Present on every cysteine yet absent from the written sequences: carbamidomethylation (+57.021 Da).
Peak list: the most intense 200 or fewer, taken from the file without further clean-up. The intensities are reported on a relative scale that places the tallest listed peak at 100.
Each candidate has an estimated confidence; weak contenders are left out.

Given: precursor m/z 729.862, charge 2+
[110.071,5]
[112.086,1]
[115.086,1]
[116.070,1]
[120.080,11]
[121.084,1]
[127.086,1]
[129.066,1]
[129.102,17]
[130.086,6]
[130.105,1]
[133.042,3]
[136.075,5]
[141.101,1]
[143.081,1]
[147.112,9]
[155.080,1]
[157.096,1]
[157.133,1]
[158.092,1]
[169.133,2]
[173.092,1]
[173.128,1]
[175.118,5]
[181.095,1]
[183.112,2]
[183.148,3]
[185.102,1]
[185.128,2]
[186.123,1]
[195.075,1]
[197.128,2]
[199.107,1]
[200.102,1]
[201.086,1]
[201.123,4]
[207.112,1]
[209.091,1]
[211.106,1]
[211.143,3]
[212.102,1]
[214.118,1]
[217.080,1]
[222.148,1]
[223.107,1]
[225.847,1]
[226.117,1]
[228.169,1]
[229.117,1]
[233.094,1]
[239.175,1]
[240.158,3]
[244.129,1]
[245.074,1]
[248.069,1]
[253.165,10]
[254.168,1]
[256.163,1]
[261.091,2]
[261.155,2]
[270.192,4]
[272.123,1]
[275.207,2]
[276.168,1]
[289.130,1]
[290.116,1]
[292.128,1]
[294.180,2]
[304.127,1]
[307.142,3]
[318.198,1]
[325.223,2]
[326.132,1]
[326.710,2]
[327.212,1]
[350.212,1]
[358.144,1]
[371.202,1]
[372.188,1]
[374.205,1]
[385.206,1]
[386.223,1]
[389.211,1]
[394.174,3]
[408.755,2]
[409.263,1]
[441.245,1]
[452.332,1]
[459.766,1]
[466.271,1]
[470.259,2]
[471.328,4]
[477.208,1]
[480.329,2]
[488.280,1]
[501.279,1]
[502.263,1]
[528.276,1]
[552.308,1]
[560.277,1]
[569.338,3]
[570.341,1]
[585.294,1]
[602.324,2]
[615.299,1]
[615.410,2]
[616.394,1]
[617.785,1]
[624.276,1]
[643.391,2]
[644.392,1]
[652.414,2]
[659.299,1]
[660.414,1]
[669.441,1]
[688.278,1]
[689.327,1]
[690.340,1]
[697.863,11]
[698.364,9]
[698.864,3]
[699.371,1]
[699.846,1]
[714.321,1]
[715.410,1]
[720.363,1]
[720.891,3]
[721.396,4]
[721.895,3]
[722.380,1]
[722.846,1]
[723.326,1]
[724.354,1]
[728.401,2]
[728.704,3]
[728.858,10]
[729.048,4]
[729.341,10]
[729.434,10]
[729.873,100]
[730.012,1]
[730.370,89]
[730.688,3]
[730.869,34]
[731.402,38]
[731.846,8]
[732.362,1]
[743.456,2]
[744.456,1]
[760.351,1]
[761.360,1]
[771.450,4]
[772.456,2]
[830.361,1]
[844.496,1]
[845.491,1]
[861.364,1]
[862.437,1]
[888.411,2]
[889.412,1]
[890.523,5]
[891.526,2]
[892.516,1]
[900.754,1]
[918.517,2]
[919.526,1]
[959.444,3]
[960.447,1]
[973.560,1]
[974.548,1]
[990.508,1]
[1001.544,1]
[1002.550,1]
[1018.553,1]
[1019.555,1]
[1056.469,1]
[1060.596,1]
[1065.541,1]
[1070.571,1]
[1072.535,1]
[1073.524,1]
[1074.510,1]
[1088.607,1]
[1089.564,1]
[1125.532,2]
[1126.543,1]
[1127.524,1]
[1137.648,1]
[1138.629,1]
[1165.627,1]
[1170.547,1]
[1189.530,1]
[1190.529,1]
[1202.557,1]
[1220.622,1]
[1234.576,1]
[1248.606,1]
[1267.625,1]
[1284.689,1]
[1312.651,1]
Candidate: LRPLYQFM(+15.99)SCK (secure, 99%)
Matched intensity: 22%; Backbone bonds with an ion: 8 of 10; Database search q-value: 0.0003; Species: Homo sapiens
Assignments: 147.112 y1, 307.142 y2, 394.174 y3, 688.278 y5, 1189.530 y9, 270.192 b2, 480.329 b4, 643.391 b5, 771.450 b6, 918.517 b7, 459.766 b7^2, 129.102 y1-H2O, 130.086 y1-NH3, 289.130 y2-H2O, 290.116 y2-NH3, 477.208 y4-CH4SO, 624.276 y5-CH4SO, 1125.532 y9-CH4SO, 253.165 b2-NH3, 452.332 a4, 743.456 a6, 890.523 a7, 697.863 p-CH4SO^2, 374.205 int PLY, 502.263 int PLYQ, 112.086 imm. R-NH3, 120.080 imm. F, 133.042 imm. C(cam), 136.075 imm. Y, 121.084 imm. F iso1, 130.105 y1-H2O iso1, 254.168 b2-NH3 iso1, 644.392 b5 iso1, 698.364 p-CH4SO^2 iso1, 698.864 p-CH4SO^2 iso2, 699.371 p-CH4SO^2 iso3, 744.456 a6 iso1, 772.456 b6 iso1, 891.526 a7 iso1, 919.526 b7 iso1, 1126.543 y9-CH4SO iso1, 1190.529 y9 iso1

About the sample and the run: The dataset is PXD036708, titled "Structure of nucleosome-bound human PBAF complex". The sample analysed here came from Homo sapiens. Recorded for this sample: strain: Expi293F; material: purified recombinant PBAF complex bound to acetylated nucleosome; treatment: DSS cross-linking with ADP-BeF3. The sample was digested using trypsin. The spectra come from Q Exactive, and fragmentation was by HCD.